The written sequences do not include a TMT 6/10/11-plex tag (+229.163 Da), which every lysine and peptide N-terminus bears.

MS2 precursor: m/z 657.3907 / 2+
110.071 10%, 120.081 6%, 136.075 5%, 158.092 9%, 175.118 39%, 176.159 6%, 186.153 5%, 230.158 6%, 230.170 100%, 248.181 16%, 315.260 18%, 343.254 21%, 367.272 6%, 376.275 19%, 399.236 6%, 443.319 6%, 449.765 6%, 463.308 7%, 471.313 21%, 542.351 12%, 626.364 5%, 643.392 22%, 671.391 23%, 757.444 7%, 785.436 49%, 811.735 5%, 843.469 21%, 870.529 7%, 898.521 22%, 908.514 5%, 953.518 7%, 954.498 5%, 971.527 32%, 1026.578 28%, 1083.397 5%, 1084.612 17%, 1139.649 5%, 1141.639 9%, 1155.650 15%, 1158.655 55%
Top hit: LQAENLQIR [confident, 99%]
Mods: only the fixed ones; Chemical formula: C54[13C]4H101N16[15N]O17; Error: +0.2 ppm; Share of listed intensity explained: 69%; Bonds covered: 8 of 8; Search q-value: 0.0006; Source protein: GIT ArfGAP 1 (GIT1, A0A8C0MXI9)
Annotation: {"intact tag": 230.170, "b(5)": 785.436, "y(1)": 175.118, "y(8)": 971.527, "b(7)": 1026.578, "b(4)": 671.391, "y(5)": 643.392, "b(6)": 898.521, "b(1)": 343.254, "b(2)": 471.313, "y(7)": 843.469, "a(1)": 315.260, "b(3)": 542.351, "y(1)-17": 158.092, "a(5)": 757.444, "y(8)-18": 953.518, "a(6)": 870.529, "a(2)": 443.319, "y(3)-17": 399.236, "y(8)-17": 954.498, "y(5)-17": 626.364}

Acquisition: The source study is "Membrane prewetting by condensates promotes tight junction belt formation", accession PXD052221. Sample source (organism): Canis lupus familiaris. Experimental condition: strain: MDCK-II. Proteolysis: trypsin. Instrument: Orbitrap Fusion Lumos.